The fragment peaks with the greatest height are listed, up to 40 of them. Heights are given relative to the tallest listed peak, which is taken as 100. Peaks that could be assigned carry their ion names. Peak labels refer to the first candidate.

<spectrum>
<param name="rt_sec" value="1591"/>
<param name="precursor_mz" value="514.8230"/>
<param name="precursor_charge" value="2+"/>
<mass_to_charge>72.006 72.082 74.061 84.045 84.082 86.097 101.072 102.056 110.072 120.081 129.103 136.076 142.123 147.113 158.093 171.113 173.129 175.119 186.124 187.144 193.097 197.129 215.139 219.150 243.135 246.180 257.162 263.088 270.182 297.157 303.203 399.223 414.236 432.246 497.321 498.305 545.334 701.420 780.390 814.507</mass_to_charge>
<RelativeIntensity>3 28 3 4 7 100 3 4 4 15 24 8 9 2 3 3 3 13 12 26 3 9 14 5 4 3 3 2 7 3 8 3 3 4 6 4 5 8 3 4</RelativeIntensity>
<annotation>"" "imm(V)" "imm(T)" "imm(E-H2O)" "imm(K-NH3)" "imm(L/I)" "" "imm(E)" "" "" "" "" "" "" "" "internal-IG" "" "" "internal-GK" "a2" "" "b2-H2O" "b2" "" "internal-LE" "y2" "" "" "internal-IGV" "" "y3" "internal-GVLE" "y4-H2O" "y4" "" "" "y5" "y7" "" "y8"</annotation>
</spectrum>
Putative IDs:
* ITIGVLEGKV (near certain, 99%)
PTMs: none
Intensity explained: 69%
Cleavages seen: 6 of 9
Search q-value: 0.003
Protein match: Multifunctional fusion protein (rplJL, A0A0K2G9H7)
Residues: 109-118
Protein's organism: Nitrospira moscoviensis
Observed mass: 1027.631 Da
Specificity: one end was not made by the enzyme

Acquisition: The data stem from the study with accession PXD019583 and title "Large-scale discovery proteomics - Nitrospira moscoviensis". Species sampled: Nitrospira moscoviensis. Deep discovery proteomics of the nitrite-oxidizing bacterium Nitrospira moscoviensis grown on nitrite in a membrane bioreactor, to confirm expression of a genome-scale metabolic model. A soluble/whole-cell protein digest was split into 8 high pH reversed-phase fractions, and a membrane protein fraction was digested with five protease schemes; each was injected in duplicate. Experimental condition: strain: M-1; genome: NZ_CP011801.1; material: cells; medium: NOB mineral salts medium with nitrite; setting: membrane bioreactor, steady state; extract: membrane protein fraction (DDM solubilised). The enzyme used for digestion was trypsin. Measured on Q Exactive.